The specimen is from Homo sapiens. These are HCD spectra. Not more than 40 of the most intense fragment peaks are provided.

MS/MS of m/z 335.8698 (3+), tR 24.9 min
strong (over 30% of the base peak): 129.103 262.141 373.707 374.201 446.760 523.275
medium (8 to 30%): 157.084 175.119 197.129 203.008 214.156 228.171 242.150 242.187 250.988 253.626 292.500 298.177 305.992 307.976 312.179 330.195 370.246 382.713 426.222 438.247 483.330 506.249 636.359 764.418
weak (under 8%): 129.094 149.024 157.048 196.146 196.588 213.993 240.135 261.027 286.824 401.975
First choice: LKQLPNHR
Posterior probability: 0.99
Could also be: nothing close
Elemental formula: C44H76N16O11
Error: -0.4 ppm
Share of listed intensity explained: 65%
Cleavages seen: 7 of 7
Protein's organism: Homo sapiens
Neutral mass: 1004.588 Da
Peak identities: {"y1": 175.12, "y2": 312.18, "y3": 426.22, "y4": 523.28, "y4^2": 262.14, "y5": 636.36, "y6": 764.42, "y6^2": 382.71, "y7^2": 446.76, "y7^3": 298.18, "b2": 242.19, "b3": 370.25, "b4": 483.33, "y4-17": 506.25, "y4-17^2": 253.63, "y6-17^2": 374.20, "y7-17^2": 438.25, "prec-17^3": 330.20, "int QL-28": 214.16, "int QL": 242.15}